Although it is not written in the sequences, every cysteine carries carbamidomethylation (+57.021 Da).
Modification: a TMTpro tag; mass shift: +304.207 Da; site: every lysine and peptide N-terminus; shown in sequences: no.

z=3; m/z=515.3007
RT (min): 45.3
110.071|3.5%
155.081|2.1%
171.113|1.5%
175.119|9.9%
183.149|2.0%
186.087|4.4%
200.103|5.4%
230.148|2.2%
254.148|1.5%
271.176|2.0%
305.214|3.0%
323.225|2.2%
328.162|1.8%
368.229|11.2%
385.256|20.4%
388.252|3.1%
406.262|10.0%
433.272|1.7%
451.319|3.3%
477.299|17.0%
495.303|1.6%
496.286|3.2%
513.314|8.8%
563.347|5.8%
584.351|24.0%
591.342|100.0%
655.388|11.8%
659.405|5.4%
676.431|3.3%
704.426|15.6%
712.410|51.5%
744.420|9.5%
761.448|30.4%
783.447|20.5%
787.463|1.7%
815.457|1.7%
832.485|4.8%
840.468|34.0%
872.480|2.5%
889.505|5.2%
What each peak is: 591.342: b3, 712.410: y7, 840.468: y9, 761.448: b5, 584.351: y5, 783.447: y8, 385.256: y3, 477.299: b2, 704.426: b4, 655.388: y6, 368.229: y3-NH3, 406.262: b1, 175.119: y1, 744.420: b5-NH3, 513.314: y4, 563.347: a3, 200.103: internal AQ, 889.505: b7, 832.485: b6, 186.087: internal AN, 676.431: a4, 496.286: y4-NH3, 305.214: tag ion, 872.480: b7-NH3, 271.176: y2-NH3, 328.162: internal GAAQ, 815.457: b6-NH3, 495.303: y4-H2O, 171.113: internal LG
Hits: {"TANLGAGAAQPLR": "very high"}
Modified residues: only the fixed ones | Calculated mass: 1542.8803 Da | Matched intensity: 94% | Bond coverage: 11 of 12 | Neutral mass: 1542.880 Da

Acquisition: The sample analysed here came from Rattus norvegicus. The sample: material: hippocampus; time: aged (70 weeks old at start); tmt mix: ethanol gavage and water gavage rats; fraction: 4. Protein cleavage by trypsin. MS used: Q Exactive HF.